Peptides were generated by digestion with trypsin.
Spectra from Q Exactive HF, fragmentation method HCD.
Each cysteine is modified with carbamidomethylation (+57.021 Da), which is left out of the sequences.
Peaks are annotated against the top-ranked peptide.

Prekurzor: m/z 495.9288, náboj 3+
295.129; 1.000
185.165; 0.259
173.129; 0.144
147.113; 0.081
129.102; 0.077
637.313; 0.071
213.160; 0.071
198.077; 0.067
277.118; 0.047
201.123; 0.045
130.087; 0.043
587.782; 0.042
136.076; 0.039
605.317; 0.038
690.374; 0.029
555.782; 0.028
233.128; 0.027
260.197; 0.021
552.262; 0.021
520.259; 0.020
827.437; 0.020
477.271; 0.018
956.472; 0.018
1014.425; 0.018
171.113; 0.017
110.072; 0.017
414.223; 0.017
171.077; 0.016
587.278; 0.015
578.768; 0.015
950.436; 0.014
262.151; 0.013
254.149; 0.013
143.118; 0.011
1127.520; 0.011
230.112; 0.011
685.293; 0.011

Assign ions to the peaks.
147.113 y1 +K; 260.197 y2 +I; 690.374 y7; 827.437 y8 +H; 414.223 y8^2; 956.472 y9 +E; 552.262 y10^2 +M[Oxidation]; 587.782 y11^2 +A; 637.313 y12^2 +V; 213.160 b2 +VI; 129.102 y1-18; 130.087 y1-17; 520.259 y10-64^2; 555.782 y11-64^2; 605.317 y12-64^2; 185.165 a2; 110.072 immonium H

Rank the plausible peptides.
VIVAM[Oxidation]EHTSNGAIK (99%)

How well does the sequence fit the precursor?
The theoretical m/z is 495.9292, which gives an error of -0.8 ppm.

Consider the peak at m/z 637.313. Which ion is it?
At m/z 637.313 the ion is y12^2, which denotes the last 12 residues (VAMEHTSNGAIK), charge 2+.